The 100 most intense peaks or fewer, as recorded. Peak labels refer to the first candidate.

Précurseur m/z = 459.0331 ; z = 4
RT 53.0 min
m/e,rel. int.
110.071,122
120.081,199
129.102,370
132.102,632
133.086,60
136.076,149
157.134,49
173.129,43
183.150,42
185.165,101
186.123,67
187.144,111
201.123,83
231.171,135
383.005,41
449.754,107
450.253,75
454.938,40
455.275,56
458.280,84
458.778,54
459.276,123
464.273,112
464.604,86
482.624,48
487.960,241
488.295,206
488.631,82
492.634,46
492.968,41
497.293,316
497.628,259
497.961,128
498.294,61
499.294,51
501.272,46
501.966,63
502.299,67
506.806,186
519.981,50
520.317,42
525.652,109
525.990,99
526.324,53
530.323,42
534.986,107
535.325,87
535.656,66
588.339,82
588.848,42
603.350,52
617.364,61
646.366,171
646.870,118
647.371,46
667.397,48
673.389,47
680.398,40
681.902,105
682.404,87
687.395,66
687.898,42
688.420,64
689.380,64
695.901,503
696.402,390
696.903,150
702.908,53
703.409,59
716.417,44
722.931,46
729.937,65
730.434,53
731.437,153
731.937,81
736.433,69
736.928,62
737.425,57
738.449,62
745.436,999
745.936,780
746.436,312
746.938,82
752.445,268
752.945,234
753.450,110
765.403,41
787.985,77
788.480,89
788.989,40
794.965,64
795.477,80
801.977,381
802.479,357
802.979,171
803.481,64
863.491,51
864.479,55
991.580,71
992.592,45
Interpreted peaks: 132.102: y1 +L, 231.171: y2 +V, 716.417: b7, 863.491: b8 +F, 991.580: b9 +K, 588.848: b11++ +KG, 646.366: b12++ +D, 695.901: b13++ +V, 464.273: b13+++, 745.436: b14++ +V, 497.293: b14+++, 801.977: b15++ +I, 534.986: b15+++, 687.395: b13-NH3++, 736.433: b14-H2O++, 129.102: a2, 688.420: a7, 186.123: int(GK), 120.081: Imm-F, 464.604: b13+++ iso1, 497.628: b14+++ iso1, 497.961: b14+++ iso2, 498.294: b14+++ iso3, 535.325: b15+++ iso1, 535.656: b15+++ iso2, 646.870: b12++ iso1, 647.371: b12++ iso2, 687.898: b13-NH3++ iso1, 696.402: b13++ iso1, 696.903: b13++ iso2, 745.936: b14++ iso1, 746.436: b14++ iso2, 746.938: b14++ iso3, 802.479: b15++ iso1, 802.979: b15++ iso2, 803.481: b15++ iso3, 992.592: b9 iso1
Candidate peptides:
* VGKARGFFKKGDVVIVL - 99%
Mods: none
Formula: C87H145N23O20
Precursor error: -0.2 ppm
Bonds covered: 9 of 16
Organism: Homo sapiens
Precursor neutral mass: 1832.103 Da

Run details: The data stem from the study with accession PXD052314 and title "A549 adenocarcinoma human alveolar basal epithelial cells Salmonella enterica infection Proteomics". Organisms in this study: Escherichia coli and Homo sapiens. Sample details: strain: A549; material: cells. The spectra come from peptides that were not subjected to protease digestion. The mass spectrometer used was Orbitrap Exploris 480, with HCD as the fragmentation method.